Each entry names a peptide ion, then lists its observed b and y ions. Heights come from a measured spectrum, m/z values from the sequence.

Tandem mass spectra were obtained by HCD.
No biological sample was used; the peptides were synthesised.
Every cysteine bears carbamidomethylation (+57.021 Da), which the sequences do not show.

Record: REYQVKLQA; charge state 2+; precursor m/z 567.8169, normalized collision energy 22
(218.114, 0.42) "y(2)"; (286.151, 0.03) "b(2)"
(331.198, 0.32) "y(3)"; (402.722, 0.02) "b(6)²⁺"
(449.214, 0.03) "b(3)"; (459.264, 0.30) "b(7)²⁺"
(523.293, 1.00) "b(8)²⁺"; (558.361, 0.03) "y(5)"
(577.273, 0.09) "b(4)"; (676.341, 0.32) "b(5)"
(804.436, 0.32) "b(6)"; (849.483, 0.01) "y(7)"
(917.520, 0.32) "b(7)"

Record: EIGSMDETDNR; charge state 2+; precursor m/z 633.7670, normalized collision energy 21
(175.119, 0.03) "y(1)"; (243.134, 0.19) "b(2)"
(289.162, 0.10) "y(2)"; (300.155, 0.02) "b(3)"
(387.187, 0.04) "b(4)"; (404.189, 0.10) "y(3)"
(440.677, 0.04) "y(7)²⁺"; (484.193, 0.04) "y(8)²⁺"
(505.237, 0.19) "y(4)"; (512.704, 0.20) "y(9)²⁺"
(518.228, 0.02) "b(5)"; (569.246, 0.04) "y(10)²⁺"
(634.279, 1.00) "y(5)"; (749.306, 0.54) "y(6)"
(762.297, 0.01) "b(7)"; (863.345, 0.02) "b(8)"
(880.346, 0.28) "y(7)"; (967.379, 0.07) "y(8)"
(978.372, 0.03) "b(9)"; (1024.400, 0.53) "y(9)"

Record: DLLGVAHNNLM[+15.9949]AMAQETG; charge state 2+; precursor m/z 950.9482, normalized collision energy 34
(177.087, 0.61) "y(2)"; (229.118, 0.85) "b(2)"
(306.130, 0.22) "y(3)"; (342.202, 0.36) "b(3)"
(399.224, 0.44) "b(4)"; (434.188, 0.16) "y(4)"
(467.741, 0.25) "b(9)²⁺"; (498.292, 0.23) "b(5)"
(505.225, 0.06) "y(5)"; (524.283, 0.64) "b(10)²⁺"
(569.329, 0.15) "b(6)"; (597.800, 1.00) "b(11)²⁺"
(633.319, 0.83) "b(12)²⁺"; (706.388, 0.66) "b(7)"
(820.431, 0.41) "b(8)"; (934.474, 0.73) "b(9)"
(1047.558, 0.99) "b(10)"; (1194.594, 0.52) "b(11)"
(1265.631, 0.63) "b(12)"; (1396.671, 0.22) "b(13)"
(1467.708, 0.08) "b(14)"

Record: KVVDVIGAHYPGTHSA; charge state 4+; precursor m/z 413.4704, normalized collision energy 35
(177.087, 0.17) "y(2)"; (221.637, 0.01) "b(4)²⁺"
(228.171, 0.09) "b(2)"; (285.138, 0.07) "y(6)²⁺"
(314.146, 0.22) "y(3)"; (314.147, 0.22) "y(9)³⁺"
(327.239, 0.27) "b(3)"; (366.669, 0.02) "y(7)²⁺"
(370.849, 0.01) "y(11)³⁺"; (415.194, 0.06) "y(4)"
(435.199, 0.37) "y(8)²⁺"; (442.266, 0.95) "b(4)"
(470.717, 0.05) "y(9)²⁺"; (472.215, 0.10) "y(5)"
(499.228, 0.72) "y(10)²⁺"; (541.334, 1.00) "b(5)"
(555.770, 0.14) "y(11)²⁺"; (569.268, 0.80) "y(6)"
(732.331, 0.24) "y(7)"; (869.390, 0.01) "y(8)"

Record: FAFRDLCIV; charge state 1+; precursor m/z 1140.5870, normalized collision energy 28
(522.282, 0.54) "b(4)"; (637.309, 1.00) "b(5)"
(750.393, 0.28) "b(6)"; (775.413, 0.19) "y(6)"
(910.424, 0.23) "b(7)"; (922.482, 0.25) "y(7)"
(1023.508, 0.89) "b(8)"

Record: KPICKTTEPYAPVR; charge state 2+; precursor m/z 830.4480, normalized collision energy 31
(175.119, 0.10) "y(1)"; (226.155, 0.09) "b(2)"
(339.239, 0.22) "b(3)"; (371.240, 0.11) "y(3)"
(442.277, 0.03) "y(4)"; (499.270, 0.17) "b(4)"
(581.317, 0.04) "y(10)²⁺"; (605.341, 0.04) "y(5)"
(627.365, 0.13) "b(5)"; (661.332, 0.14) "y(11)²⁺"
(702.393, 0.50) "y(6)"; (717.874, 0.12) "y(12)²⁺"
(743.392, 0.03) "b(13)²⁺"; (766.401, 1.00) "y(13)²⁺"
(829.460, 0.03) "b(7)"; (831.436, 0.15) "y(7)"
(932.484, 0.26) "y(8)"; (958.503, 0.17) "b(8)"
(1033.531, 0.52) "y(9)"; (1161.626, 0.29) "y(10)"
(1289.656, 0.08) "b(11)"; (1321.657, 0.50) "y(11)"
(1434.741, 0.20) "y(12)"; (1485.777, 0.05) "b(13)"
(1531.794, 0.13) "y(13)"

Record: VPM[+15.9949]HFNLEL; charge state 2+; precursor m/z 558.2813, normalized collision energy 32
(132.102, 0.60) "y(1)"; (197.128, 0.33) "b(2)"
(261.145, 0.08) "y(2)"; (314.649, 0.01) "b(5)²⁺"
(371.671, 0.97) "b(6)²⁺"; (374.229, 0.03) "y(3)"
(428.213, 0.25) "b(7)²⁺"; (481.223, 0.15) "b(4)"
(492.734, 0.14) "b(8)²⁺"; (508.747, 0.05) "y(8)²⁺"
(628.291, 0.19) "b(5)"; (635.340, 0.01) "y(5)"
(742.334, 1.00) "b(6)"; (855.418, 0.62) "b(7)"
(919.434, 0.02) "y(7)"; (984.461, 0.29) "b(8)"
(1016.487, 0.09) "y(8)"

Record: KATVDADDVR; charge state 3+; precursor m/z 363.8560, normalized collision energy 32
(175.119, 0.49) "y(1)"; (200.139, 0.12) "b(2)"
(274.187, 1.00) "y(2)"; (301.187, 0.13) "b(3)"
(389.214, 0.28) "y(3)"; (400.255, 0.15) "b(4)"
(504.241, 0.23) "y(4)"; (515.282, 0.19) "b(5)"
(575.278, 0.13) "y(5)"; (586.320, 0.02) "b(6)"
(690.305, 0.02) "y(6)"